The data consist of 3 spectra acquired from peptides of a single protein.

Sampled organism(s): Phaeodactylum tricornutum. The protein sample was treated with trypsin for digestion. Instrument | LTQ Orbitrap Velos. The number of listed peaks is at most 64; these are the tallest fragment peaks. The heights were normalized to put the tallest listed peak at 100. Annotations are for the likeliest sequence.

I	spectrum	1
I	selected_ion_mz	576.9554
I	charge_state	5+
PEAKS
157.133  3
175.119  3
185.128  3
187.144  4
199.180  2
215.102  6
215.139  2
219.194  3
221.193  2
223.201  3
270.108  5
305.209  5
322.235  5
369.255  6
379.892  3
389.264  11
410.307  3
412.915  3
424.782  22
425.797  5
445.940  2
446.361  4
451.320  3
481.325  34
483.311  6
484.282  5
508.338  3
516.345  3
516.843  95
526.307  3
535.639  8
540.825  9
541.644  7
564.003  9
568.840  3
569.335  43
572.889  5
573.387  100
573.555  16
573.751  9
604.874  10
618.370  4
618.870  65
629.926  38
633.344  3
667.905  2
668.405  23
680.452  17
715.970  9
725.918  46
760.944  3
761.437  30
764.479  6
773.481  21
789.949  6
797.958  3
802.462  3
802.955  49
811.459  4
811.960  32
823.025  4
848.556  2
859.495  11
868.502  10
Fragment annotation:
ion	m/z
internal-LA-CO	157.133
y1+	175.119
internal-LA	185.128
internal-TL-CO	187.144
internal-VD	215.102
internal-TL	215.139
whole tag	305.209
b1++	369.255
y4++	389.264
y5++	424.782
b2++	425.797
y6++	481.325
b3++	483.311
y7++	516.843
b4++	540.825
b5++	569.335
y8++	573.387
prec-NH3^5	573.555
prec-NH3^5 isotope	573.751
b6++	618.870
y9++	629.926
b7++	668.405
y10++	680.452
y11++	715.970
b8++	725.918
b9++	761.437
y12-H2O++	764.479
y12++	773.481
b10-H2O++	802.955
b10++	811.960
y13++	823.025
y5+	848.556
b11-H2O++	859.495
b11++	868.502
Rank 1: (itraq8)-K(itraq8)LDDGVVDATLLAIAGLK(itraq8)R (99%)

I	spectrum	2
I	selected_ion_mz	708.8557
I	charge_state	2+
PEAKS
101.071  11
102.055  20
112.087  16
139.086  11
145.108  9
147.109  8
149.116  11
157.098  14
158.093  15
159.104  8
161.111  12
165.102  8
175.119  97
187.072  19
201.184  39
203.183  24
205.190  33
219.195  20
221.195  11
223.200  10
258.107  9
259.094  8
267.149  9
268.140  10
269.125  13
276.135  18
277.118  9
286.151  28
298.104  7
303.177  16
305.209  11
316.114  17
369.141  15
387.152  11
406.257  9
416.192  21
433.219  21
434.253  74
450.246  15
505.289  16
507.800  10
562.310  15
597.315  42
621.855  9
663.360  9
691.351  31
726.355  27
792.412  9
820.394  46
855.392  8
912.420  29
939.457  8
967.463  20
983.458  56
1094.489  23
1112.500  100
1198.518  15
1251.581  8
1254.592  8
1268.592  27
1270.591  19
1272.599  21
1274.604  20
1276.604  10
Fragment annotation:
ion	m/z
Q immonium	101.071
E immonium	102.055
R-NH3 immonium	112.087
y1-NH3+	158.093
y1+	175.119
internal-GE	187.072
internal-AGE	258.107
internal-EE	259.094
internal-FQ	276.135
internal-EF	277.118
y2-NH3+	286.151
internal-GEE-H2O	298.104
y2+	303.177
whole tag	305.209
internal-GEE	316.114
internal-AGEE	387.152
a1+	406.257
y3-NH3+	433.219
b1+	434.253
y3+	450.246
b2+	505.289
b3+	562.310
y4+	597.315
a4+	663.360
b4+	691.351
y5+	726.355
b5+	820.394
y6+	855.392
y7+	912.420
b6+	967.463
y8+	983.458
Rank 1: (itraq8)-EAGEEFFQR (99%)

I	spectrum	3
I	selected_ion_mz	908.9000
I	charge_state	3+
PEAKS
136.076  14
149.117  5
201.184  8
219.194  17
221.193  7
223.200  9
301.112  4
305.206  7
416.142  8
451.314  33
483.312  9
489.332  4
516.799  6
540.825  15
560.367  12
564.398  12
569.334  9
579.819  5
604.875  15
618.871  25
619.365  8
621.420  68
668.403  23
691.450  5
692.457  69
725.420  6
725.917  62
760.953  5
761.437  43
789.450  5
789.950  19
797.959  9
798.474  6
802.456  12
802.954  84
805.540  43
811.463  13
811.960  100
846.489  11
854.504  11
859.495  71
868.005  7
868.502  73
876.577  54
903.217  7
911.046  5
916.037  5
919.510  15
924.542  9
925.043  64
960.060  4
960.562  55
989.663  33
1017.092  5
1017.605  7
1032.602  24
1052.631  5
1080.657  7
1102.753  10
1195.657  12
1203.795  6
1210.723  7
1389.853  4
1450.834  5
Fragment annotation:
ion	m/z
y1+	451.314
b3++	483.312
b4++	540.825
y2+	564.398
b5++	569.334
b6++	618.871
y3+	621.420
b7++	668.403
y4+	692.457
b8++	725.917
b9++	761.437
b10-H2O++	802.954
y5+	805.540
b10++	811.960
b11-H2O++	859.495
b11++	868.502
y6+	876.577
prec-NH3+++	903.217
b12-H2O++	916.037
b12++	925.043
b13++	960.562
y7+	989.663
b14++	1017.092
b15++	1052.631
b4+	1080.657
y8+	1102.753
y9+	1203.795
y11+	1389.853
b8+	1450.834
Rank 1: (itraq8)-K(itraq8)LDDGVVDATLLAIAGLK(itraq8) (90%)

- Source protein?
  Porphobilinogen deaminase, chloroplastic (PTTT1_LOCUS54484, A0A8J9TGU4).

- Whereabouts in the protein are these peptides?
  KLDDGVVDATLLAIAGLK (167-184), KLDDGVVDATLLAIAGLKR (167-185), EAGEEFFQR (306-314).

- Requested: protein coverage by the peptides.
  In residues: 28 of 329, or 9%.